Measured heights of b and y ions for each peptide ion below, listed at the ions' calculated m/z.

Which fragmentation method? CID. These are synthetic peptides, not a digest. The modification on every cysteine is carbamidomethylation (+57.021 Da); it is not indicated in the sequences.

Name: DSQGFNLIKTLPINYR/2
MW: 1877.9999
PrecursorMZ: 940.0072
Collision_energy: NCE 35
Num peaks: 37
331.125 1 b3
338.182 2 y2
388.146 2 b4
452.225 4 y3
502.264 1 b9^2
535.215 2 b5
559.340 1 y9^2
565.309 2 y4
609.330 2 b11^2
649.258 4 b6
662.362 99 y5
672.904 3 y11^2
714.398 1 b13^2
746.438 8 y12^2
762.342 20 b7
771.420 1 b14^2
774.948 11 y13^2
775.446 42 y6
838.978 9 y14^2
852.951 2 b15^2
875.426 19 b8
876.494 81 y7
882.494 100 y15^2
1003.521 2 b9
1004.589 91 y8
1104.568 17 b10
1117.673 51 y9
1217.652 22 b11
1230.757 17 y10
1314.705 1 b12
1344.800 17 y11
1427.789 3 b13
1491.868 2 y12
1541.832 2 b14
1548.890 5 y13
1676.948 1 y14
1704.896 2 b15

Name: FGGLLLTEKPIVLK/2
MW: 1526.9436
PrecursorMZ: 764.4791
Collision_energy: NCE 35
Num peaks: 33
260.197 6 y2
262.119 11 b3
359.265 5 y3
375.203 11 b4
413.773 1 y7^2
464.297 1 y8^2
472.349 1 y4
480.282 1 b9^2
488.287 22 b5
520.839 3 y9^2
569.402 38 y5
577.381 13 y10^2
585.350 1 b11^2
601.371 20 b6
633.923 8 y11^2
634.884 4 b12^2
662.434 15 y12^2
690.945 16 y13^2
691.426 16 b13^2
697.497 35 y6
702.419 5 b7
826.540 32 y7
831.461 11 b8
927.587 100 y8
959.556 7 b9
1040.671 77 y9
1056.609 2 b10
1153.755 27 y10
1169.693 6 b11
1266.839 1 y11
1268.761 23 b12
1323.861 1 y12
1381.845 19 b13

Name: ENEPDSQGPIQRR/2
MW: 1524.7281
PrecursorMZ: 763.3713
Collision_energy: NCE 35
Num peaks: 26
244.093 1 b2
331.220 1 y2
363.722 1 y6^2
373.135 1 b3
427.751 2 y7^2
459.279 1 y3
471.267 100 y8^2
528.781 1 y9^2
572.363 1 y4
577.307 36 y10^2
585.215 1 b5
641.829 3 y11^2
669.415 1 y5
672.247 1 b6
676.315 1 b12^2
698.850 24 y12^2
726.437 3 y6
800.306 1 b7
854.495 1 y7
857.327 1 b8
941.528 5 y8
1056.554 1 y9
1067.464 1 b10
1153.607 1 y10
1195.523 1 b11
1351.624 3 b12

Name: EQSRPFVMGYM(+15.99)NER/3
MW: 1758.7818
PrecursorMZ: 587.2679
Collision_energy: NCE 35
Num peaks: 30
175.119 3 y1
251.124 1 b4^2
258.108 5 b2
283.124 4 y4^2
304.162 5 y2
345.140 2 b3
364.655 24 y5^2
373.185 3 b6^2
393.166 36 y6^2
418.204 20 y3
422.719 6 b7^2
458.686 90 y7^2
488.239 21 b8^2
501.242 5 b4
508.220 34 y8^2
516.750 8 b9^2
565.240 58 y4
598.282 5 b10^2
598.294 5 b5
630.281 17 y10^2
728.303 54 y5
745.363 4 b6
751.848 21 y12^2
785.325 100 y6
844.431 7 b7
916.365 51 y7
975.472 4 b8
1015.434 12 y8
1032.493 2 b9
1195.556 1 b10

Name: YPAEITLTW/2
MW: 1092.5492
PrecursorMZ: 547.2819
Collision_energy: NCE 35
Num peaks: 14
205.097 81 y1
261.123 2 b2
306.145 48 y2
332.160 2 b3
419.229 9 y3
520.277 55 y4
574.287 49 b5
633.361 4 y5
675.335 9 b6
762.403 3 y6
788.419 42 b7
833.440 8 y7
889.467 100 b8
930.493 1 y8

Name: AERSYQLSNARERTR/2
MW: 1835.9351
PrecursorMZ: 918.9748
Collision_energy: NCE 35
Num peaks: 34
276.167 2 y2
357.188 2 b3
432.268 8 y3
451.749 1 y7^2
468.233 1 b8^2
495.265 1 y8^2
525.254 3 b9^2
561.310 3 y4
607.283 1 b5
638.823 1 b11^2
697.368 1 y11^2
703.345 5 b12^2
717.411 1 y5
735.342 2 b6
740.884 13 y12^2
781.395 68 b13^2
788.449 9 y6
818.935 100 y13^2
831.919 70 b14^2
848.426 3 b7
883.456 6 y14^2
902.492 23 y7
935.458 1 b8
989.523 1 y8
1049.501 12 b9
1102.608 1 y9
1120.538 2 b10
1230.666 1 y10
1276.639 40 b11
1393.729 1 y11
1405.682 7 b12
1480.761 2 y12
1561.783 3 b13
1662.831 1 b14

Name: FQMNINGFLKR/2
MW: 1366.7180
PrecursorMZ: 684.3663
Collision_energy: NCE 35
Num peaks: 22
276.134 14 b2
303.214 18 y2
407.175 3 b3
416.298 11 y3
424.261 5 y7^2
481.283 11 y8^2
521.218 25 b4
546.803 38 y9^2
563.366 16 y4
597.310 30 b10^2
610.832 32 y10^2
620.388 100 y5
734.431 33 y6
748.345 4 b6
805.366 7 b7
847.515 26 y7
952.435 12 b8
961.558 35 y8
1065.519 15 b9
1092.598 34 y9
1193.614 29 b10
1220.657 13 y10

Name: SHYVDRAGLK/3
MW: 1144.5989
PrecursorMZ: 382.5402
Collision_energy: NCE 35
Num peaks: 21
147.113 8 y1
225.098 52 b2
260.197 1 y2
272.682 17 y5^2
301.632 1 b5^2
317.218 1 y3
330.195 2 y6^2
388.162 6 b3
388.255 6 y4
415.201 1 b7^2
443.712 15 b8^2
461.261 100 y8^2
487.230 2 b4
500.254 24 b9^2
529.791 5 y9^2
544.357 2 y5
602.257 5 b5
659.383 4 y6
758.358 1 b6
758.452 1 y7
886.417 2 b8

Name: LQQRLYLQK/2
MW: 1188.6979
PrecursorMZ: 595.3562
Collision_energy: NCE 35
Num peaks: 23
242.150 13 b2
275.171 8 y2
276.163 1 y4^2
320.200 1 b5^2
332.705 1 y5^2
370.208 3 b3
388.255 19 y3
401.732 6 b6^2
410.756 1 y6^2
458.274 10 b7^2
474.785 8 y7^2
522.303 7 b8^2
526.310 13 b4
538.814 16 y8^2
551.319 13 y4
639.394 17 b5
664.403 7 y5
802.457 68 b6
820.504 8 y6
915.541 100 b7
948.562 26 y7
1043.600 83 b8
1076.621 1 y8

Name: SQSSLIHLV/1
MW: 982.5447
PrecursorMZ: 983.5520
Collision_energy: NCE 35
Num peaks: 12
303.130 1 b3
368.229 15 y3
390.162 1 b4
481.313 4 y4
503.246 2 b5
594.397 1 y5
616.330 3 b6
681.429 2 y6
753.389 40 b7
768.461 5 y7
866.473 100 b8
896.520 1 y8

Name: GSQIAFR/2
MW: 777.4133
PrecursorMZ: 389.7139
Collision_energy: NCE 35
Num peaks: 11
145.061 5 b2
175.119 24 y1
273.119 49 b3
317.687 91 y5^2
322.187 48 y2
361.203 4 y6^2
393.224 21 y3
457.241 33 b5
506.309 100 y4
604.309 11 b6
634.367 19 y5

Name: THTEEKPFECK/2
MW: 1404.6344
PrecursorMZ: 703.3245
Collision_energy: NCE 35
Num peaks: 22
239.114 50 b2
307.143 30 y2
340.162 12 b3
436.186 3 y3
469.204 10 b4
469.226 10 y7^2
550.256 3 b9^2
583.254 5 y4
584.271 26 y9^2
598.247 35 b5
630.272 35 b10^2
652.801 20 y10^2
680.307 99 y5
726.342 23 b6
808.402 42 y6
823.394 2 b7
937.445 33 y7
970.463 7 b8
1066.487 38 y8
1099.505 39 b9
1167.535 100 y9
1259.536 8 b10

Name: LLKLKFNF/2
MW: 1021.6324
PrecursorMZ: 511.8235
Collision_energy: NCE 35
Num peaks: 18
166.086 4 y1
227.175 17 b2
278.150 1 y4^2
280.129 5 y2
355.270 6 b3
372.263 3 b6^2
398.739 100 y6^2
427.198 8 y3
429.284 8 b7^2
455.281 40 y7^2
468.354 20 b4
555.293 22 y4
596.449 7 b5
668.377 65 y5
743.518 8 b6
796.472 94 y6
857.561 5 b7
909.556 6 y7

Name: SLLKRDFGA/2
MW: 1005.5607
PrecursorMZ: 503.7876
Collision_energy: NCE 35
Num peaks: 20
147.076 1 y2
201.123 25 b2
283.140 1 y5^2
294.145 14 y3
314.207 5 b3
347.188 7 y6^2
357.219 13 b6^2
403.730 100 y7^2
409.172 2 y4
430.753 16 b7^2
442.302 1 b4
459.264 32 b8^2
460.272 39 y8^2
565.273 33 y5
598.404 5 b5
693.368 50 y6
713.430 33 b6
806.452 54 y7
860.499 2 b7
917.520 1 b8